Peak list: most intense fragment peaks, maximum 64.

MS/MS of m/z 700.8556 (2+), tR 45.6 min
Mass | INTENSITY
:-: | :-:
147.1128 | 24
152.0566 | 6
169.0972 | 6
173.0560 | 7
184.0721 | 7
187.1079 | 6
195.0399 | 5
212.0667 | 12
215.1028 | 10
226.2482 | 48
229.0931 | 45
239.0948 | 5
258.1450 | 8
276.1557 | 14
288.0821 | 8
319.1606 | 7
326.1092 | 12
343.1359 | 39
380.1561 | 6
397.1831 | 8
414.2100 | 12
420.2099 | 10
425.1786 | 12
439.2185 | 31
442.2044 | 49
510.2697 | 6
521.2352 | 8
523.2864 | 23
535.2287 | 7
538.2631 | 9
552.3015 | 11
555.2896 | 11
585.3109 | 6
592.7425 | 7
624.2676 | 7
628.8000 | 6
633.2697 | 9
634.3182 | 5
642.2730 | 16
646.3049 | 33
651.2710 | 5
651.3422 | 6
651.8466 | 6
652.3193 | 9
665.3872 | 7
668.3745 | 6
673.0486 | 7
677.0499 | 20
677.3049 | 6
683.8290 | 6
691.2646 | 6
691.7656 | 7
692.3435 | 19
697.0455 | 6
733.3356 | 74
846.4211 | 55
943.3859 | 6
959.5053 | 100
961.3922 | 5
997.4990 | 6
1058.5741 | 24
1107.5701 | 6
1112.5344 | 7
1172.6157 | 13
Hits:
* NNNVLISPETGDK [very strong, 99%]
Mods: none; Molecular formula: C58H97N17O23; Mass error: +1.7 ppm; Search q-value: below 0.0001; Residues whose order the peaks leave open: P8-E9, G11-D12
Fragment matches: 147.11 y_1, 173.06 internal-GD, 212.07 b_2-NH3, 229.09 b_2, 319.16 y_3, 326.11 b_3-NH3, 343.14 b_3, 414.21 a_4, 420.21 y_4, 425.18 b_4-NH3, 442.20 b_4, 538.26 b_5-NH3, 555.29 b_5, 646.30 y_6, 651.34 b_6-NH3, 668.37 b_6, 692.34 precursor-NH3^2, 733.34 y_7, 846.42 y_8, 959.51 y_9, 1058.57 y_10, 1172.62 y_11

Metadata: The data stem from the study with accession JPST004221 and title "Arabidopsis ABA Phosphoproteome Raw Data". Organism(s): Arabidopsis thaliana. Sample details: strain: Col-0; genotype: wild type; material: root; treatment: abscisic acid (ABA); dose: 50 µM; time: 0 min; extract: phosphopeptide enrichment (HAMMOC). The peptides come from proteins digested with trypsin. Fragmentation by HCD; spectra measured on Q Exactive.